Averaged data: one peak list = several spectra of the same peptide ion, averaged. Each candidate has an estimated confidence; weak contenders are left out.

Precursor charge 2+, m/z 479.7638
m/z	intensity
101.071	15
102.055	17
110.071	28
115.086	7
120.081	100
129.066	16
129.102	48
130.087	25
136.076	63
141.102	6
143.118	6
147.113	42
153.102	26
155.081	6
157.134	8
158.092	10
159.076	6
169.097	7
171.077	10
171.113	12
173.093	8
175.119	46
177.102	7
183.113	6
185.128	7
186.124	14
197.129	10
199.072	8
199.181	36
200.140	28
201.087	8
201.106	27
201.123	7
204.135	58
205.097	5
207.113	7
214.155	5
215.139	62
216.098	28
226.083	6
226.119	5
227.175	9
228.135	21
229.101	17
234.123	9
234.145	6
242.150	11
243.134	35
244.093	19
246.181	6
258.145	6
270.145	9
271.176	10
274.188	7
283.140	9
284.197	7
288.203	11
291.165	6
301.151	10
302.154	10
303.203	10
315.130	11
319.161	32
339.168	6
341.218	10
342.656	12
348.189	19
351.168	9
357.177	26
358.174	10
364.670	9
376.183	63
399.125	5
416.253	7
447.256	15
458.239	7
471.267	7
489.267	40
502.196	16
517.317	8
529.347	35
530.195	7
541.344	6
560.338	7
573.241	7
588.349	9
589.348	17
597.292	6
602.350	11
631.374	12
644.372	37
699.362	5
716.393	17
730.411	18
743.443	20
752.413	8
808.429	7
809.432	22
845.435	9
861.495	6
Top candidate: LENLLGN[+0.9840]GK, probability 99%
Mods: deamidation on N7
Chemical formula: C41H71N11O15
Bonds covered: 8 of 8
Protein match: HTH-type transcriptional regulator MalT (malT, P06993)
Taxon: Escherichia coli
Residues the ladder does not order: none
Labelled peaks: 147.113 y1, 204.135 y2, 319.161 y3, 376.183 y4, 489.267 y5, 602.350 y6, 716.393 y7, 845.435 y8, 243.134 b2, 357.177 b3, 129.102 y1-H2O, 130.087 y1-NH3, 186.124 y2-H2O, 301.151 y3-H2O, 358.174 y4-H2O, 699.362 y7-NH3, 339.168 b3-H2O, 215.139 a2, 284.197 int(LLG), 341.218 int(NLL), 102.055 E immonium

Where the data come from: Sampled organism(s): Escherichia coli. These are HCD spectra.